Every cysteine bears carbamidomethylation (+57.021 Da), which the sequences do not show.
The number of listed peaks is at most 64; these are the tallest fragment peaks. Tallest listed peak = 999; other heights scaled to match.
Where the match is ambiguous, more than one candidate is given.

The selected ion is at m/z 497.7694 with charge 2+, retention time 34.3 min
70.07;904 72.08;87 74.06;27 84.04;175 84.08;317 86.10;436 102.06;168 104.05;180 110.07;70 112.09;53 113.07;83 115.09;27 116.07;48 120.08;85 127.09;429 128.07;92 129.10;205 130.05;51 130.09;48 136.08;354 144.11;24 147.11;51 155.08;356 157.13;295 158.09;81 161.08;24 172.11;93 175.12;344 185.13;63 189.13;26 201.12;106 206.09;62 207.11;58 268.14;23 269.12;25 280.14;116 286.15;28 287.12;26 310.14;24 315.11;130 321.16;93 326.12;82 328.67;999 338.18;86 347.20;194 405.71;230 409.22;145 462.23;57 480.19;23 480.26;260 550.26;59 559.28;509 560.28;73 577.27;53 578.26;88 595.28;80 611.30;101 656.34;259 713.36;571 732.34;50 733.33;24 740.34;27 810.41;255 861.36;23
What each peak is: 70.07 immonium P, 74.06 immonium T, 86.10 immonium L/I, 112.09 immonium R-NH3, 127.09 internal-PG-CO, 155.08 internal-PG, 157.13 a2, 158.09 y1-NH3, 175.12 y1, 185.13 b2, 280.14 y5++, 310.14 internal-PPD, 328.67 y6++, 347.20 y3, 405.71 y8++, 462.23 y4, 559.28 y5, 656.34 y6, 713.36 y7, 810.41 y8
Possible peptides:
1) ALPGPPDATR: 99%
PTMs: none; Chemical formula: C43H71N13O14; Theoretical neutral mass: 993.5243 Da; Mass error: -0.1 ppm; Explained intensity: 61%; Source protein: Uncharacterized protein (DPMN_084430, A0A9D3YAR3); Position in protein: 120-129; Order taken from the database: A1-L2, A8-T9

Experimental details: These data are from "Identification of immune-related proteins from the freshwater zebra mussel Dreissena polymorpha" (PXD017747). The analysed material came from Dreissena polymorpha. Proteolysis: trypsin. The spectra were recorded on Q Exactive HF.